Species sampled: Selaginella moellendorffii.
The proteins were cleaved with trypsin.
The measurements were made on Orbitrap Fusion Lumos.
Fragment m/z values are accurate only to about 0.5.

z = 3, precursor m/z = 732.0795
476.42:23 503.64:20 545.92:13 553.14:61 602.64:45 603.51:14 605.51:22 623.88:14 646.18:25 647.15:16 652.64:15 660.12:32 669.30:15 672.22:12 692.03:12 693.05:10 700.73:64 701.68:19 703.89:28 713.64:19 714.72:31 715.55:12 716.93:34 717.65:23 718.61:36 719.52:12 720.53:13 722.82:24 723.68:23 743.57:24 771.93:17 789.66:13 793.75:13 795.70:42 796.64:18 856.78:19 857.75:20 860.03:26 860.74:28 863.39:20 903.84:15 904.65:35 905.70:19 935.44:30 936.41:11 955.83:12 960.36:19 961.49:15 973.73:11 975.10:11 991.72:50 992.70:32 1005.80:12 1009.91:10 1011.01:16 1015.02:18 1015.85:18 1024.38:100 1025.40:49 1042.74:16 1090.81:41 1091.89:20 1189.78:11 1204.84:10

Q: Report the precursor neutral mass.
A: In daltons, 2193.217, from (m/z − 1.00728) × 3.

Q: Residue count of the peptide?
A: 20 residues in total.

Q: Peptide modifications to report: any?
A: Negative.

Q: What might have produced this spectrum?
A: IEKVPEVPLVVSDALESIEK (99%)

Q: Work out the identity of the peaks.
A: y4 (476.42); b9²⁺ (503.64); y10²⁺ (545.92); b10²⁺ (553.14); b11²⁺ (602.64); y5 (605.51); b12²⁺ (646.18); y13²⁺ (700.73); y6 (718.61); y6+i (719.52); y7 (789.66); b15²⁺ or b7 (795.70); y16²⁺ (863.39); b17²⁺ or y17-H2O²⁺ (903.84); y8 (904.65); y8+i (905.70); b18²⁺ (960.36); y9 (991.72); y9+i (992.70); b9 (1005.80); y10 (1090.81); y10+i (1091.89); y11 (1189.78)

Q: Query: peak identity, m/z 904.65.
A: Peak m/z 904.65 -> y8: the last 8 residues (DALESIEK), charge 1+.

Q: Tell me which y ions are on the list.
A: y4, y5, y6, y7, y8, y9, y10, y11, y13 and y16.

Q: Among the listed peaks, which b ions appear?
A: b9, b10, b11, b12 and b18.